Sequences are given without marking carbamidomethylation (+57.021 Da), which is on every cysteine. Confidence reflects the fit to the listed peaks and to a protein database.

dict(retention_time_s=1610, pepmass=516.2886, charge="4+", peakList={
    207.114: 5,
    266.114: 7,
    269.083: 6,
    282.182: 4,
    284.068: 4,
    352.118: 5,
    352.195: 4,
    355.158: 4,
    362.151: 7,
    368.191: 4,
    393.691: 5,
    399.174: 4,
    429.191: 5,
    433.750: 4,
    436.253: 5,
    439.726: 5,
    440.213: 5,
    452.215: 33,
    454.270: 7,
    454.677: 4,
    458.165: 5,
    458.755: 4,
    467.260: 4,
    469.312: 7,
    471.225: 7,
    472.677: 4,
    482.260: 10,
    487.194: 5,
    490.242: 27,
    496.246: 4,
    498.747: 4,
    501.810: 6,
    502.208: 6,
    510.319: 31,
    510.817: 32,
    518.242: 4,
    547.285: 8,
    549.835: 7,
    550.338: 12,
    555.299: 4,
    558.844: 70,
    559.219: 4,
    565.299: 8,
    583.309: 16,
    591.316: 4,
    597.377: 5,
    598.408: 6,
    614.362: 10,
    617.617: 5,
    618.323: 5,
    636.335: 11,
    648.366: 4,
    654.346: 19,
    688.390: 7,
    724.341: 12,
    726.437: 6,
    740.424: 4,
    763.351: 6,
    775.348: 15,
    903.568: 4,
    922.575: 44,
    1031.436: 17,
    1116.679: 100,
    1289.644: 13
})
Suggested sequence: EATPALAYEPPPVEKPKPK (confidence 0.90)
Modified residues: none; Chemical formula: C96H152N22O28; Precursor mass error: +5.2 ppm; Share of listed intensity explained: 58%; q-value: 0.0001; Precursor neutral mass: 2061.125 Da; Order not shown by the fragments: E1-L6, Y8-E9, P12-K15, P16-K19
What each peak is: int(PAL) at 282.182 | b5-H2O at 452.215 | y4 at 469.312 | y9-NH3^2 at 501.810 | y9^2 at 510.319 | y9^2 M+1 at 510.817 | y10-H2O^2 at 549.835 | y10-NH3^2 at 550.338 | y10^2 at 558.844 | b6-H2O at 565.299 | b6 at 583.309 | y11-H2O^2 at 614.362 | b7-H2O at 636.335 | b7 at 654.346 | y13^2 at 740.424 | y8 at 922.575 | y10 at 1116.679

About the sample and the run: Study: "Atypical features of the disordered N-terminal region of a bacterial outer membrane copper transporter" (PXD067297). The sample analysed here came from Caulobacter vibrioides NA1000. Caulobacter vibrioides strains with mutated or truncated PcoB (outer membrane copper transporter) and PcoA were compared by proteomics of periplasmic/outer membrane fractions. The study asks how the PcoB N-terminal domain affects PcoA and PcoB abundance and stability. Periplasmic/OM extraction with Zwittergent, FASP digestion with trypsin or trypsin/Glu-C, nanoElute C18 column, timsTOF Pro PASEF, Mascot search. Sample details: strain: NA1000; medium: PYE. The enzyme used for digestion was trypsin. Spectra were acquired on timsTOF Pro.